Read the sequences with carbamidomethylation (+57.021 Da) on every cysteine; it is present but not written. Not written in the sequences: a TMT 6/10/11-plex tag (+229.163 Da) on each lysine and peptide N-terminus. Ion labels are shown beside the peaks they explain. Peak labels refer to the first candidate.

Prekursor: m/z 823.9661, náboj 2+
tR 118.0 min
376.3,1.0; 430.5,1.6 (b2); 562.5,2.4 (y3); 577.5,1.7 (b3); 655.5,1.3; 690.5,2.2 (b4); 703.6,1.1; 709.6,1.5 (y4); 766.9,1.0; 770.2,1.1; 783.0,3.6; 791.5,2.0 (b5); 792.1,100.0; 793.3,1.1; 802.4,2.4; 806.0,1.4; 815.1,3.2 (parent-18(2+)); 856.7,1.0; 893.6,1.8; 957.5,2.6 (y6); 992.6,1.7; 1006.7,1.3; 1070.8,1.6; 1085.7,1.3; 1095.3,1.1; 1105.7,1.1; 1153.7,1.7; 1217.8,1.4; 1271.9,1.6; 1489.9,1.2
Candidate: TVFLTM[+15.9949]FGEK
Match confidence: 0.90
PTMs: oxidation on M6 | Precursor error: +1.3 ppm | Explained intensity: 12% | Cleavages seen: 6 of 9 | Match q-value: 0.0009 | Observed mass: 1645.918 Da

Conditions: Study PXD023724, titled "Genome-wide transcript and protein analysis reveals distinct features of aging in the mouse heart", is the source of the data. Sampled organism(s): Mus musculus. Experimental condition: strain: Diversity Outbred; material: heart; mixed in run: 10 mice of ages 6, 12 and 18 months, both sexes. Peptides were produced with trypsin as the protease. The peptide ions were fragmented by CID; the mass spectrometer was Orbitrap Fusion. Expect fragment mass errors of up to 0.5 m/z.